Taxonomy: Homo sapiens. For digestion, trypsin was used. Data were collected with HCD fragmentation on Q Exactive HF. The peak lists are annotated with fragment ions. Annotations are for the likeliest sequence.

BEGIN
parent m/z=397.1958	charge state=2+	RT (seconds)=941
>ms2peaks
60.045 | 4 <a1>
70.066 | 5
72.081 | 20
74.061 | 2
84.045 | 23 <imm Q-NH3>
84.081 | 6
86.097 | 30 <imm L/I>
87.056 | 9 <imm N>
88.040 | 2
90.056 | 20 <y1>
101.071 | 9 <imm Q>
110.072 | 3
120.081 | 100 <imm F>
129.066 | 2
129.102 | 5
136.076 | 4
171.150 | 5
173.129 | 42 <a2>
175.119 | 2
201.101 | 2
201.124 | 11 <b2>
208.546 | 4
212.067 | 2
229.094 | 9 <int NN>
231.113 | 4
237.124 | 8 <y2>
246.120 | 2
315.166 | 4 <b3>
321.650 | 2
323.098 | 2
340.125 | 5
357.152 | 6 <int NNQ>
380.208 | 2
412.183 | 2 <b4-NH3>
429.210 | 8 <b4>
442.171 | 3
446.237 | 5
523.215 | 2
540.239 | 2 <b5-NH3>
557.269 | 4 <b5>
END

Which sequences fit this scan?
SLNNQFA
Confidence in the match: 95%

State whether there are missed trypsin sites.
Zero.

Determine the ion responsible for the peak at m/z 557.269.
Identity of m/z 557.269: b5 - the first 5 residues (SLNNQ), charge 1+.

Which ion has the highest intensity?
The ion at m/z 120.081 is imm F, corresponding to the immonium ion of phenylalanine.

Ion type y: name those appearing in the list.
y1 and y2.